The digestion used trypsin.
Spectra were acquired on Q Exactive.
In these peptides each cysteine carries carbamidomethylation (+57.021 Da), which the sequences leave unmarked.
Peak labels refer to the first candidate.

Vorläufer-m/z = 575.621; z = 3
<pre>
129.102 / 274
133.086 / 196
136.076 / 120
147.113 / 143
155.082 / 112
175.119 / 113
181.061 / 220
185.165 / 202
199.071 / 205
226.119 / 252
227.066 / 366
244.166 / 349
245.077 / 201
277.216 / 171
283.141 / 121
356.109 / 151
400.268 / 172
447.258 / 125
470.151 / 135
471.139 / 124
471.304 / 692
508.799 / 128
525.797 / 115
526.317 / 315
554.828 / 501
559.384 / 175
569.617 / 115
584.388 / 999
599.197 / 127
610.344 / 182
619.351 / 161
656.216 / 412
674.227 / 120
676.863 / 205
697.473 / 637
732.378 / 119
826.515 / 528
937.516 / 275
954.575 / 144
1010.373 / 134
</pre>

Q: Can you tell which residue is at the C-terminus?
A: Lysine, i.e. K.

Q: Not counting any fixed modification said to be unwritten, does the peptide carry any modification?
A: No reportable modification.

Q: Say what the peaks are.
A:
129.102  y1-H2O
147.113  y1
155.082  internal-GP
226.119  internal-PQ
227.066  b2-NH3
244.166  y2
245.077  internal-DE
283.141  internal-GPQ
356.109  b3-NH3
400.268  y3
470.151  b4-H2O
471.139  b4-NH3
471.304  y4
526.317  y9²⁺
554.828  y10²⁺
569.617  prec-H2O³⁺
584.388  y5
599.197  b5-H2O
610.344  y11-H2O²⁺
619.351  y11²⁺
656.216  b6-H2O
674.227  b6
676.863  y12²⁺
697.473  y6
732.378  y13-H2O²⁺
826.515  y7
954.575  y8
1010.373  b9-H2O

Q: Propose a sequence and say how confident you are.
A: {"QDEDEGPQELLARPK": "99%"}